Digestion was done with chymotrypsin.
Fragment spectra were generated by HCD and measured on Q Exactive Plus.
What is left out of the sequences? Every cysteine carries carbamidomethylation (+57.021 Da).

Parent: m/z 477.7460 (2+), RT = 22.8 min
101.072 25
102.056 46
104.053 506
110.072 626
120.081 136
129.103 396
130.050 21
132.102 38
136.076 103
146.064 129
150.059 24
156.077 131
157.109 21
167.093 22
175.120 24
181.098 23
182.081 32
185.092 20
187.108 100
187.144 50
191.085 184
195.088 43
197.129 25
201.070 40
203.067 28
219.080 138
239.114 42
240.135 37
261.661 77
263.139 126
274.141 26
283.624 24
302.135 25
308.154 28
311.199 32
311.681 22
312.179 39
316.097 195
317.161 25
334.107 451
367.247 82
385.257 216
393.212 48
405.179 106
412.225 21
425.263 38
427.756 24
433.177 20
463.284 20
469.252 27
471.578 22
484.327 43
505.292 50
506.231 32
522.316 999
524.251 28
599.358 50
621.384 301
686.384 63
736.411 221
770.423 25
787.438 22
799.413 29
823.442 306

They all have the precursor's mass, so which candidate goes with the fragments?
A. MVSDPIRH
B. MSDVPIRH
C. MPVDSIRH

Option B.

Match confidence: near certain, 99%
Assignments: 522.316 y(4); 110.072 imm H; 104.053 imm M; 334.107 b(3); 823.442 y(7); 621.384 y(5); 736.411 y(6); 316.097 b(3)-H2O; 191.085 a(2); 219.080 b(2); 156.077 y(1); 405.179 a(4); 367.247 internal PIR; 261.661 y(4) 2+; 505.292 y(4)-NH3; 201.070 b(2)-H2O; 312.179 y(2); 425.263 y(3); 311.199 y(5) 2+; 799.413 b(7); 203.067 internal SD; 302.135 internal SDV; 197.129 internal VP; 412.225 y(7) 2+; 433.177 b(4)